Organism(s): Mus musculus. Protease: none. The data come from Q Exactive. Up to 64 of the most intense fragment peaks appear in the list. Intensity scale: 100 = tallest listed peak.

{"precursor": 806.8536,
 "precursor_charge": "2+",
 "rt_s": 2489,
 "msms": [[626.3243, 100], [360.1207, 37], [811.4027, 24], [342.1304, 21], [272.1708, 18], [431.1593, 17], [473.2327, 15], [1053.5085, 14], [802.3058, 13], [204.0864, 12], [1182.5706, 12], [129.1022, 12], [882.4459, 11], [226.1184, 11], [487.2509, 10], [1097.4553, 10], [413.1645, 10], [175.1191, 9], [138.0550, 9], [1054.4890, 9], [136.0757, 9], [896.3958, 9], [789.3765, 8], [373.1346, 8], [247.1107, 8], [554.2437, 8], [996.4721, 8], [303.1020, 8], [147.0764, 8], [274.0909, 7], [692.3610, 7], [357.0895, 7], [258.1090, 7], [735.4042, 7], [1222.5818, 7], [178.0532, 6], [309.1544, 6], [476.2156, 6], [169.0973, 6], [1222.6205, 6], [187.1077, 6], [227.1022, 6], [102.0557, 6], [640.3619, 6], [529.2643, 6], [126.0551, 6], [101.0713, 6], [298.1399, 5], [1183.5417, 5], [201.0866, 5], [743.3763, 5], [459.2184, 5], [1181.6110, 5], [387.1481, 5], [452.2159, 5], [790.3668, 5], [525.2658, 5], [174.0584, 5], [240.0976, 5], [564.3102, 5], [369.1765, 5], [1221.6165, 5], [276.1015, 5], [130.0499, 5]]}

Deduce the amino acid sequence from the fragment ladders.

The precursor sits at m/z 806.8536 with charge 2+, so the neutral mass is 1611.693 Da.

The y ladder begins at 19.018 (water plus a proton) and is read from the C-terminus:
y1 175.1191: +156.1013 = R
y(n) 529.2643: +354.1452 = a gap (residues unknown)
y(n) 626.3243: +97.0600 = P
y(n) 811.4027: +185.0784 = possibly A + N, or G + Q (order not shown)
y(n) 882.4459: +71.0432 = A
y(n) 996.4721: +114.0262 = N
y(n) 1053.5085: +57.0364 = G
y(n) 1182.5706: +129.0621 = E
Step from the last y ion to MH+: 430.13 = a gap (residues unknown)

b series read N-terminus first; origin at a proton (1.007):
b1 174.0584: +173.0511 = M with the terminal +42.01
b2 303.1020: +129.0436 = E
b3 360.1207: +57.0187 = G
b4 431.1593: +71.0386 = A
b(n) 802.3058: +371.1465 = a gap (residues unknown)

Reading, N- to C-terminus: [Acetyl]-MEGAEGNA[gap 185.0784]P[gap 354.1452]R (unresolved stretches are given as masses).

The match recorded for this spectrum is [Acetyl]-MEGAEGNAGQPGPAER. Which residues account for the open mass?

185.0784 = GQ (calculated 185.080)
354.1452 = GPAE (calculated 354.154)
The peptide's calculated mass is 1611.695 Da.

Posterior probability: 0.99
Assigned peaks:
Imm-Q: 101.0713
Imm-E: 102.0557
int. PA: 169.0973
b1: 174.0584
y1: 175.1191
int. AE: 201.0866
int. QP: 226.1184
int. EGA-18: 240.0976
int. EGA: 258.1090
int. PAE: 298.1399
b2: 303.1020
b3: 360.1207
int. EGAE: 387.1481
b4: 431.1593
int. PGPAE: 452.2159
y5: 529.2643
y6: 626.3243
b8: 802.3058
y8: 811.4027
y9: 882.4459
y10: 996.4721
y11: 1053.5085
y12: 1182.5706